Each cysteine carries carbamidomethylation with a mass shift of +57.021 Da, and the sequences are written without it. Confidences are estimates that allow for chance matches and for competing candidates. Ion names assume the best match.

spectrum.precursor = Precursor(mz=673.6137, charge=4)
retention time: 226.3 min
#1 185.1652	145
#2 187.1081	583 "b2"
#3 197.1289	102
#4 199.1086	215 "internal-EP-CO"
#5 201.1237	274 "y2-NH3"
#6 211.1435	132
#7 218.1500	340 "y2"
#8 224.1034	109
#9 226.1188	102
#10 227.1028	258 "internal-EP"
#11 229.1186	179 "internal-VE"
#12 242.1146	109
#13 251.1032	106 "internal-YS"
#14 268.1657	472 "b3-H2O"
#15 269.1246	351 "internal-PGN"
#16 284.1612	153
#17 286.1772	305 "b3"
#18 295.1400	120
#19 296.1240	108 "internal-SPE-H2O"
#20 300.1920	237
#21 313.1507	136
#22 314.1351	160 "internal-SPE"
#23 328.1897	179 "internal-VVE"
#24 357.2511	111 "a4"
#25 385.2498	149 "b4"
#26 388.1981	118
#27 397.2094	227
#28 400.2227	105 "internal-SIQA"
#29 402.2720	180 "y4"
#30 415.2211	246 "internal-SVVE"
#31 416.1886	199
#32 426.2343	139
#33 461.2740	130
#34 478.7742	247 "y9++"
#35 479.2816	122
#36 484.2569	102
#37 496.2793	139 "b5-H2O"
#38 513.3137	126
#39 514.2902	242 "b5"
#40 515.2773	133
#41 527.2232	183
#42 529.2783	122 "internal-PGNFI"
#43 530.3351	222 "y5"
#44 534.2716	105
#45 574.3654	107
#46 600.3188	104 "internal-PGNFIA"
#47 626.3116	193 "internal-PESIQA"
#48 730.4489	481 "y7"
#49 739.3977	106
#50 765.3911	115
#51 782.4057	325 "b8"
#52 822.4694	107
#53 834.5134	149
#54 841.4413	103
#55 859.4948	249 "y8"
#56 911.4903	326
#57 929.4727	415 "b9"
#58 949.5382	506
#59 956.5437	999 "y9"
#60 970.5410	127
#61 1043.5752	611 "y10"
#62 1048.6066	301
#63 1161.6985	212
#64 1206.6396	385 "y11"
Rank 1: VSVVEPGNFIAATSLYSPESIQAIAK
Match confidence: very strong, 99%
Modifications: none; Theoretical neutral mass: 2690.4167 Da; Error: +3.3 ppm; Backbone bonds with an ion: 14 of 25; Protein: D-beta-hydroxybutyrate dehydrogenase, mitochondrial (BDH1, Q02338); Residues: 233-258; Precursor neutral mass: 2690.426 Da; Order not fixed by the main ion series: V1-S2, P6-N8, I10-L15, S20-I21, A23-I24, A25-K26
Apparently also in the isolation window: SVLVDFLIGSGLK (2+, m/z 674.40): 300.1920 b3; 461.2740 y5; 834.5134 y8; 949.5382 y9; 1048.6066 y10; 1161.6985 y11

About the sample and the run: Origin (species): Homo sapiens. Conditions of this sample: material: cell line; strain: OVCAR5. The enzyme used for digestion was trypsin. Fragmentation: HCD.